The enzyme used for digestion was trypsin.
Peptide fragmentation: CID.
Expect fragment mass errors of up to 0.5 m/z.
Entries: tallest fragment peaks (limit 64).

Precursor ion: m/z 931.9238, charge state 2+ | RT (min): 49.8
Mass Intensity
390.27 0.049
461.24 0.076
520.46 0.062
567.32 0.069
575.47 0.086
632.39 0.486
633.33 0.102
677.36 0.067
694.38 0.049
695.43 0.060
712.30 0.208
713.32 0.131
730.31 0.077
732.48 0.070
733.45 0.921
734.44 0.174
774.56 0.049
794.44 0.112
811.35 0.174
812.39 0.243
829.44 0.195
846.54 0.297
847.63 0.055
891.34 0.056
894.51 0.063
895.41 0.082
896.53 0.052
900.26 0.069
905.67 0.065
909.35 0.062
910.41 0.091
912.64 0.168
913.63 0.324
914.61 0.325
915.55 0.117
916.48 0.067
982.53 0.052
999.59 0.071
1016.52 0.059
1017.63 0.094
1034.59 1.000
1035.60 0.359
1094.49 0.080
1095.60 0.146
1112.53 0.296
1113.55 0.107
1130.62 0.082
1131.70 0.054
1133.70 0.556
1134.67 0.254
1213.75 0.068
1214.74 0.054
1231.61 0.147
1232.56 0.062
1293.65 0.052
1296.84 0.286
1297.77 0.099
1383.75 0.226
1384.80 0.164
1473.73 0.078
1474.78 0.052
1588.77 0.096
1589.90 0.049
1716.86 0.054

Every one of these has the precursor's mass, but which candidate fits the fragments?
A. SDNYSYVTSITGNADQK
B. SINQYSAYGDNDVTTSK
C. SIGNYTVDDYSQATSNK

Selected: A, SDNYSYVTSITGNADQK.

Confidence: very strong
Assigned peaks: y3 (390.27), y4 (461.24), b5 (567.32), y5 (575.47), y6 (632.39), y6 13C (633.33), b6-H2O (712.30), b6 (730.31), y7 (733.45), y7 13C (734.44), b7-H2O (811.35), b7-NH3 (812.39), b7 (829.44), y8 (846.54), y8 13C (847.63), b9-H2O (999.59), y10-H2O (1016.52), b9 or y10-NH3 (1017.63), y10 (1034.59), y10 13C (1035.60), b10-H2O (1112.53), b10 (1130.62), b10 13C (1131.70), y11 (1133.70), y11 13C (1134.67), b11-H2O (1213.75), b11 (1231.61), b11 13C (1232.56), y12 (1296.84), y12 13C (1297.77), y13 (1383.75), y13 13C (1384.80), b14 (1473.73), b14 13C (1474.78), b15 (1588.77), b15 13C (1589.90), b16 (1716.86)